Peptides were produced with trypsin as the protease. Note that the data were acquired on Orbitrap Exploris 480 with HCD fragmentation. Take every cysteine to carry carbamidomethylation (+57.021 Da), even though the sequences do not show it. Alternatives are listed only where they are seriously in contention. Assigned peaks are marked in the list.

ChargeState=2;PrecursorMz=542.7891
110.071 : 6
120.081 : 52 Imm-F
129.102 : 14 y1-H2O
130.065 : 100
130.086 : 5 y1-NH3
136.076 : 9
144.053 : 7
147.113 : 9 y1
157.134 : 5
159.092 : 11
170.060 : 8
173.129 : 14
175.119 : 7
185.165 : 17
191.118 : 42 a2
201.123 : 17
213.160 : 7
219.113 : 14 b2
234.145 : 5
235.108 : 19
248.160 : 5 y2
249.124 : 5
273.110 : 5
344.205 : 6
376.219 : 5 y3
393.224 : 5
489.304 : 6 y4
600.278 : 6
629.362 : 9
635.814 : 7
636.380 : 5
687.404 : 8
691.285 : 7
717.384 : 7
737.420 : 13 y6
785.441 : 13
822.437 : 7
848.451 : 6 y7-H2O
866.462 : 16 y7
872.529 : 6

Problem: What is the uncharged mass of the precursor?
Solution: The neutral mass is 1083.564 Da, from (m/z − 1.00728) × 2.

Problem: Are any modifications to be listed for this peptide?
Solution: Negative.

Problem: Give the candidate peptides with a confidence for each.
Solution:
* AFETFLQTK	high, 99%